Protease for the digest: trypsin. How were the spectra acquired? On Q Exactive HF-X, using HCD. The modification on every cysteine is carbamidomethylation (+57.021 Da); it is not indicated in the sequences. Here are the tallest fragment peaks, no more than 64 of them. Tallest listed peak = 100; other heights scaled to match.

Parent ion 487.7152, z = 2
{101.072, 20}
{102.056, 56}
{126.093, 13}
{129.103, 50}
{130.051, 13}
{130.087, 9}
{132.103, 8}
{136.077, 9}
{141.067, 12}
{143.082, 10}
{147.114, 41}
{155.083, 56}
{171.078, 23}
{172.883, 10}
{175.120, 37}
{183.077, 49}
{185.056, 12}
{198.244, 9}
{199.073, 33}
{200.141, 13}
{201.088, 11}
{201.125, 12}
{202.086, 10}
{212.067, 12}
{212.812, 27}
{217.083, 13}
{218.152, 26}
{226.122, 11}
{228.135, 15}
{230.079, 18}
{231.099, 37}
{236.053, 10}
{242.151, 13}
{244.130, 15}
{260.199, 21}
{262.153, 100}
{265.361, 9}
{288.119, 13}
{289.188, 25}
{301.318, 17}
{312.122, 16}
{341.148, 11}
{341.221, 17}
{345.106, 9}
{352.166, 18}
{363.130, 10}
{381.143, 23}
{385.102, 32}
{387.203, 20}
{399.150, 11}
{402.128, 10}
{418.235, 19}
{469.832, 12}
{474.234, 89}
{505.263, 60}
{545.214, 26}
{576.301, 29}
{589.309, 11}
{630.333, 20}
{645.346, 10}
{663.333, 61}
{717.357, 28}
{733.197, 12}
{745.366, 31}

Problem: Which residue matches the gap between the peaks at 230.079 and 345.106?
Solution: The gap equals 115.027 and corresponds to aspartate (D), which has a residue mass of 115.027.

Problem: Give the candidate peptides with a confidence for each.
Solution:
* DNDGVPDSR	99%

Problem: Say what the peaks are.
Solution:
y1	175.120
a2	202.086
b2-H2O	212.067
b2	230.079
y2	262.153
b3	345.106
b4-NH3	385.102
b4	402.128
y4	474.234

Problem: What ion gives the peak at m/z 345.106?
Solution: Ion b3 is the peak at m/z 345.106: the first 3 residues (DND), charge 1+.

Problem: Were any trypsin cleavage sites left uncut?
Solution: None present.

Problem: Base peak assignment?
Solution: Identity of m/z 262.153: y2 - the last 2 residues (SR), charge 1+.